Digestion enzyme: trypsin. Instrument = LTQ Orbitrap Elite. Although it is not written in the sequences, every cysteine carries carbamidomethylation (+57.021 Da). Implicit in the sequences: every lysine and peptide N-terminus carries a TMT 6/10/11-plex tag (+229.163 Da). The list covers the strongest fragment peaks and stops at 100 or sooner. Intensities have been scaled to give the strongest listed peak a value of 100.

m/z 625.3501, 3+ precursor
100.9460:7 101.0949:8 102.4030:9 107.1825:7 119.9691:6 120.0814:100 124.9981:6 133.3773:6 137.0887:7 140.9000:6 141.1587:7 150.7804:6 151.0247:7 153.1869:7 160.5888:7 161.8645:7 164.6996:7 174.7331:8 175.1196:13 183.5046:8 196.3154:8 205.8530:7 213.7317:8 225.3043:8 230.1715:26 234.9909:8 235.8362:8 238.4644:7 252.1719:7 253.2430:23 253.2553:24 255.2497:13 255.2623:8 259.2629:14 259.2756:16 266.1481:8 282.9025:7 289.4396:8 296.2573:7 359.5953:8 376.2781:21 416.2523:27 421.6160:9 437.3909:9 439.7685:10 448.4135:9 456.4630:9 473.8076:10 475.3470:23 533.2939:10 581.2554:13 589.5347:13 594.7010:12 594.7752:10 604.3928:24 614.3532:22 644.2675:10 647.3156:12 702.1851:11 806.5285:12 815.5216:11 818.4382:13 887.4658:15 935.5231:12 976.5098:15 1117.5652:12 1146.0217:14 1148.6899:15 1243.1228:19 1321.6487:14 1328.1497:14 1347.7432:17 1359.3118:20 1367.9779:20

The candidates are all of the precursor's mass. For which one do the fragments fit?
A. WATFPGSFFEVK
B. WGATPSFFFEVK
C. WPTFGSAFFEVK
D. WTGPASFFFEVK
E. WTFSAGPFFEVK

Option C. Matches (b and y ions) = 5 for A, 5 for B, 7 for C, 5 for D and 5 for E.

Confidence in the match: almost certain
Peaks accounted for:
mz,ion
120.0814,imm. F
230.1715,cleaved tag
376.2781,y1
416.2523,b1
475.3470,y2
604.3928,y3
614.3532,b3
818.4382,b5
887.4658,b6-18
976.5098,b7